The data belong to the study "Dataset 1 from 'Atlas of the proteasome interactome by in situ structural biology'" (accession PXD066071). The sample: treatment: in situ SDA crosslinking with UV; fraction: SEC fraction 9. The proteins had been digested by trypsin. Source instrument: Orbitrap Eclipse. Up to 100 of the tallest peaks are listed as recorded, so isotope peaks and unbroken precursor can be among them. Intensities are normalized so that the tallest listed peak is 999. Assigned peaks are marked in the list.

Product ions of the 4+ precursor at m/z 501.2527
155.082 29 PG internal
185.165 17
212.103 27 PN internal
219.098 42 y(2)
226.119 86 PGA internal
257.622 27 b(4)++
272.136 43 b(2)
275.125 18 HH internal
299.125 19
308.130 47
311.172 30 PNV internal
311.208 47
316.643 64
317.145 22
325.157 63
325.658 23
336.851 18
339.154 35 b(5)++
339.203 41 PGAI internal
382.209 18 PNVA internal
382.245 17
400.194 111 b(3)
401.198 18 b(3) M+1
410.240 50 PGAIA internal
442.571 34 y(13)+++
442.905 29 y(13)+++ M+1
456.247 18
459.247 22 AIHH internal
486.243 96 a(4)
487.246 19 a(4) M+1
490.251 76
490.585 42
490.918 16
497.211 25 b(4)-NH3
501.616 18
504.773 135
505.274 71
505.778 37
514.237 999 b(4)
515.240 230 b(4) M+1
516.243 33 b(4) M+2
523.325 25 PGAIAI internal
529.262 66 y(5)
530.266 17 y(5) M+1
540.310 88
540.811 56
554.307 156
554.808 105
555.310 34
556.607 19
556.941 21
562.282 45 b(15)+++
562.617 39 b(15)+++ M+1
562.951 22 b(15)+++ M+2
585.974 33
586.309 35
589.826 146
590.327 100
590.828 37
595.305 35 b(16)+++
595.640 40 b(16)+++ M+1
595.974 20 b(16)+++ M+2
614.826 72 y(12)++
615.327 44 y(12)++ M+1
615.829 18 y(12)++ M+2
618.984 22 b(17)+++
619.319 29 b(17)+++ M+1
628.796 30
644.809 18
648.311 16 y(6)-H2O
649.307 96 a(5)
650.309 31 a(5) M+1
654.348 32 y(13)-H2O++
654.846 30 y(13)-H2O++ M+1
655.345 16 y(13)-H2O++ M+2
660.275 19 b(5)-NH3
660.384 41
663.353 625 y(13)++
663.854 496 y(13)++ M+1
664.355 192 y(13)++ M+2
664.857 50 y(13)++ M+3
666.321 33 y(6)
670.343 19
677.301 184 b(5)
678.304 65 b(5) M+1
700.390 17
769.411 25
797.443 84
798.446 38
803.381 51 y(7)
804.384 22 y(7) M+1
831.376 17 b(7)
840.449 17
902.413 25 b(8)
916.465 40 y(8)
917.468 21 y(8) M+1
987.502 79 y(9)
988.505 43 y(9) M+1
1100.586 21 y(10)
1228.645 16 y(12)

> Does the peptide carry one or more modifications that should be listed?
None.

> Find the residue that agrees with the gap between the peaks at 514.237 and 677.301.
The gap equals 163.064 and corresponds to tyrosine (Y), which has a residue mass of 163.063.

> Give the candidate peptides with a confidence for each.
RDQNYPGAIAIHHPNVAE [99%]

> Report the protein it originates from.
Protease 1 (P15636, Achromobacter lyticus), residues 342 to 359.